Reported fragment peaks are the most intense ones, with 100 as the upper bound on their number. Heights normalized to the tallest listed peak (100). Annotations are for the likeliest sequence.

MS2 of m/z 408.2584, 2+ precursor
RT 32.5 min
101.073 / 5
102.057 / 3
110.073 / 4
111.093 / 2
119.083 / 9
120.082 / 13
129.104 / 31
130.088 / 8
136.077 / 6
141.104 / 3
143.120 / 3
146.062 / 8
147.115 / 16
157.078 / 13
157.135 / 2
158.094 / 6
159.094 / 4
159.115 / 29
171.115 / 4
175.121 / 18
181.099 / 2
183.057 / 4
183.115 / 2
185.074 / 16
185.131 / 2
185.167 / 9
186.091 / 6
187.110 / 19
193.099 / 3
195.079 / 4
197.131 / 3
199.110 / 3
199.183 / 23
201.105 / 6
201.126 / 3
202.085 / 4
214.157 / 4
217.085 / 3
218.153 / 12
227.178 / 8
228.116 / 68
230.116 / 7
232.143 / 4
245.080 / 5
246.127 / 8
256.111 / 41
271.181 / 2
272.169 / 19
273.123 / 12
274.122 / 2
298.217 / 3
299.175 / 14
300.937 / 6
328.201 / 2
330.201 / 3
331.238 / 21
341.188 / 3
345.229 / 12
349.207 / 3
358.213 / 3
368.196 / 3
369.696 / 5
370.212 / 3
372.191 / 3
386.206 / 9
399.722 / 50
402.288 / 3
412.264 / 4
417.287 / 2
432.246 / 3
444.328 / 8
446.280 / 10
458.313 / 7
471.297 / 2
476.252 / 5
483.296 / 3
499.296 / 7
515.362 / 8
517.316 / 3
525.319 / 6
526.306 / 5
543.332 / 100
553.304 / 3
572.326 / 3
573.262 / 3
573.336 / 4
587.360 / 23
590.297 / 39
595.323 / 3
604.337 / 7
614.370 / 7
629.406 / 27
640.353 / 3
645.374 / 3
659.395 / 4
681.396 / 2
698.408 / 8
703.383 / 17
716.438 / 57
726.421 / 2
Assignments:
y1 +K	147.115
y2 +A	218.153
y3 +L	331.238
y4 +I	444.328
y5 +A	515.362
y6 +N	629.406
y7 +S	716.438
b2 +VS	187.110
b4 +NA	372.191
y1-18	129.104
y1-17	130.088
y2-17	201.126
a2	159.115
SNA internal	273.123
AIL internal	298.217
NAI internal	299.175
SNAI internal	386.206
NAIL internal	412.264
Best candidate: VSNAILAK
Estimated probability: 0.99
Mods: none
Formula: C36H66N10O11
Monoisotopic mass: 814.4913 Da
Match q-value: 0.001
Observed mass: 814.502 Da

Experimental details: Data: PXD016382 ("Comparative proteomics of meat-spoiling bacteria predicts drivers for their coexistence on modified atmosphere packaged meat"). Cleavage enzyme: trypsin. Mass spectrometer Q Exactive HF-X, fragmentation HCD.